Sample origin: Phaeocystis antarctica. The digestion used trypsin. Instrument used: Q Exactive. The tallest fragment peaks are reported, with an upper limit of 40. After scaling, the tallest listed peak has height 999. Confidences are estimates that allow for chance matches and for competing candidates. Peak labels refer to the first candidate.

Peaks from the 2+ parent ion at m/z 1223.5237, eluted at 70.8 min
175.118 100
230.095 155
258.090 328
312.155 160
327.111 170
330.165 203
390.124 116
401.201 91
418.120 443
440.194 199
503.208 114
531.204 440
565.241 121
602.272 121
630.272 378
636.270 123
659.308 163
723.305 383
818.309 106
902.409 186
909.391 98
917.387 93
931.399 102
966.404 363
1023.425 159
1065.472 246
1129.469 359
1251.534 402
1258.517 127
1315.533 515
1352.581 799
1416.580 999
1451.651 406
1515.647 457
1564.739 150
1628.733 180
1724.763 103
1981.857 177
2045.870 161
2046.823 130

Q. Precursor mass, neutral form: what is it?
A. Result 2445.033 Da; calc: (m/z − 1.00728) × 2.

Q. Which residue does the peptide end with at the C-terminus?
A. R (arginine).

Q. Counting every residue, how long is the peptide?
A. Residue count: 21.

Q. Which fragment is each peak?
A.
  1416.580 y12
  1352.581 y12-CH4SO
  1315.533 y11
  1515.647 y13
  418.120 int. PC[+57.0215]C[+57.0215]
  531.204 int. PC[+57.0215]C[+57.0215]L
  1451.651 y13-CH4SO
  1251.534 y11-CH4SO
  723.305 y6
  630.272 int. PC[+57.0215]C[+57.0215]LV
  966.404 y8
  1129.469 y9
  258.090 int. PC[+57.0215]
  1065.472 y9-CH4SO
  330.165 b3
  902.409 y8-CH4SO
  1628.733 y14
  1981.857 y17-CH4SO
  659.308 y6-CH4SO
  312.155 b3-H2O
  1023.425 y17^2
  230.095 int. PC[+57.0215]-CO
  1564.739 y14-CH4SO
  1258.517 y10
  636.270 y5
  565.241 y4
  818.309 b7
  1724.763 y15-CH4SO
  931.399 b8
  175.118 y1
  909.391 y7
  401.201 b4

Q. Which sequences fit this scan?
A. LTDAPC[+57.0215]C[+57.0215]LVTGEYGWSANM[+15.9949]ER
Assignment confidence: 0.99

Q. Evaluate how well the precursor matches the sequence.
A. m/z (calc) = 1223.5272; error = -2.9 ppm.

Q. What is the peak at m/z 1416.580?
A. m/z 1416.580 represents y12, namely the last 12 residues (TGEYGWSANMER), charge 1+.

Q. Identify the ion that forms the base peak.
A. The ion at m/z 1416.580 is y12, corresponding to the last 12 residues (TGEYGWSANMER), charge 1+.

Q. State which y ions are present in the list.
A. y1, y4, y5, y6, y7, y8, y9, y10, y11, y12, y13, y14 and y17.